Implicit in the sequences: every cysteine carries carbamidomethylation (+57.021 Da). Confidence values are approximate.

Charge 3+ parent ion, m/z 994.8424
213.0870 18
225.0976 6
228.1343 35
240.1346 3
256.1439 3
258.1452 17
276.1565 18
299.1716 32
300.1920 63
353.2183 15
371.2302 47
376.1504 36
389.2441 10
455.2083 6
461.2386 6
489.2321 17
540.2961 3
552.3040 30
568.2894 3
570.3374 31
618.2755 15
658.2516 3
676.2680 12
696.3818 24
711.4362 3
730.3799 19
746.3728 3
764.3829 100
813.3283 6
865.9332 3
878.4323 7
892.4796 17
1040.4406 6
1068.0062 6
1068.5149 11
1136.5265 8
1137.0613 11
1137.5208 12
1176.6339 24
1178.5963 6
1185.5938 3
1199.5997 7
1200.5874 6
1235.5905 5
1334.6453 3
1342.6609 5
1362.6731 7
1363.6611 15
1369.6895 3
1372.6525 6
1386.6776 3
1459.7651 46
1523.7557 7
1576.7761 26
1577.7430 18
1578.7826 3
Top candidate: SIVALNLHSYGSGSHPWGNLKPDYLEK (strong, 90%)
Modifications: none
Molecular formula: C136H204N36O40
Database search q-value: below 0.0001
Observed mass: 2981.505 Da
Annotated peaks:
  213.09 internal PD
  225.10 internal HS
  228.13 internal LN
  258.15 y(2)-H2O
  276.16 y(2)
  299.17 internal ALN
  300.19 b(3)
  353.22 b(4)-H2O
  371.23 b(4)
  376.15 internal PDY
  389.24 y(3)
  489.23 internal PDYL
  552.30 y(4)
  568.29 internal PWGNL
  618.28 internal PDYLE
  696.38 internal PWGNLK
  711.44 b(7)
  730.38 y(12)²⁺
  746.37 y(6)-H2O
  764.38 y(6)
  892.48 y(7)
  1068.01 y(19)²⁺
  1068.51 y(19)²⁺ iso1
  1136.53 y(20)²⁺
  1176.63 y(10)
  1369.69 b(14)-NH3
  1386.68 b(14)
  1459.77 y(12)
  1523.76 b(15)
  1578.78 y(13)-H2O

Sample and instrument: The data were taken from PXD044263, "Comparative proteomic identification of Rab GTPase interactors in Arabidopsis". The sample derives from Arabidopsis thaliana. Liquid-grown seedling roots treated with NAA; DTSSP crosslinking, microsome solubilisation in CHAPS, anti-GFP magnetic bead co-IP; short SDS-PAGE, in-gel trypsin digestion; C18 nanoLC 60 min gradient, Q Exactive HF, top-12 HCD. Sample details: strain: Col-0; material: roots; treatment: naphthyl acetic acid; dose: 5 µM; time: 3 days after treatment (17 days growth); medium: 0.3x Murashige and Skoog, 1% sucrose, liquid; extract: anti-GFP co-immunoprecipitation of crosslinked microsomes. enzyme=trypsin.